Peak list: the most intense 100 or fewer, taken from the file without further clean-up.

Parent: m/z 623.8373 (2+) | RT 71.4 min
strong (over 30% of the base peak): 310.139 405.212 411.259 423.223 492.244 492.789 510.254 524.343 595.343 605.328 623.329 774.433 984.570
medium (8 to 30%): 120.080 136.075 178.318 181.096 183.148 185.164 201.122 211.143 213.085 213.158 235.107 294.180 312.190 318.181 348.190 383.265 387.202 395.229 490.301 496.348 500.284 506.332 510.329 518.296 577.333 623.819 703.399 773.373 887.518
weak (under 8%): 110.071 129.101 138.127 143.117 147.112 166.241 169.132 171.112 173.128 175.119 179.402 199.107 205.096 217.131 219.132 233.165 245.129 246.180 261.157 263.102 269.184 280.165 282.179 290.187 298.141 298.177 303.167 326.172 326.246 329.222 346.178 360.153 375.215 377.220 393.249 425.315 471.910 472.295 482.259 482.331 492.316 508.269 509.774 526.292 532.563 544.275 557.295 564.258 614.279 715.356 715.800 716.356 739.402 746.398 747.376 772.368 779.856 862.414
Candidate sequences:
1) DFPLAGSALEVK (99%)
Modifications: none | Formula: C57H91N13O18 | Calculated mass: 1245.6605 Da | Share of listed intensity explained: 20% | Backbone bonds with an ion: 6 of 11 | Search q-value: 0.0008 | Order not shown by the fragments: D1-F2, G6-E10
Identified fragments: 120.080 = immonium F | 129.101 = y1-H2O | 147.112 = y1 | 235.107 = a2 | 246.180 = y2 | 263.102 = b2 | 282.179 = int(PLA) | 360.153 = b3 | 492.789 = y10 2+ | 544.275 = b5 | 703.399 = y7 | 774.433 = y8 | 887.518 = y9 | 984.570 = y10

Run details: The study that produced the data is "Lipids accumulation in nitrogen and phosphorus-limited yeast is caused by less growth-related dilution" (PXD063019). The study covers Yarrowia lipolytica and Rhodotorula toruloides. The sample: strain: IFO0880; material: cells; method: label-free data-dependent acquisition, Orbitrap Fusion Lumos. Peptides were produced with trypsin as the protease. The fragmentation method was HCD.